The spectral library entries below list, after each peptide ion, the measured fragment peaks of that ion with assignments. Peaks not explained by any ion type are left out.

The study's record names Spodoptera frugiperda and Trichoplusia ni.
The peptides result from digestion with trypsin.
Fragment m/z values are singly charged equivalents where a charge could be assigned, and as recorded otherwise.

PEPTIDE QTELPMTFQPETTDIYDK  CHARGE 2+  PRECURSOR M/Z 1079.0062
129.10	8	y1-18
130.09	7	y1-17
136.08	7	Y immonium
147.11	13	y1
201.11	12	internal-PM-28
202.12	7	a2
212.10	32	b2-18
213.09	21	b2-17
227.10	6	internal-PE
229.10	17	internal-PM
230.11	58	b2
231.10	8	internal-TE
243.13	9	internal-EL
262.14	15	y2
312.14	23	internal-PMT-18
328.15	6	internal-PET
330.15	23	internal-PMT
341.15	49	b3-18
342.13	14	b3-17
359.16	57	b3
377.18	6	internal-TFQ
425.20	17	y3
444.25	5	a4
454.23	23	b4-18
455.22	14	b4-17
472.24	9	b4
477.22	6	internal-PMTF
538.29	14	y4
544.22	24	internal-PETTD
605.27	23	internal-PMTFQ
653.31	9	y5
657.31	11	internal-PETTDI
754.36	9	y6
855.41	15	y7
1058.50	5	b9-18
1063.49	11	y9-18
1081.50	100	y9
1192.54	18	y10-17
1209.57	5	y10
1356.64	13	y11
1457.68	12	y12
1667.76	8	y14-18
1685.77	47	y14
Chance of being right: 0.99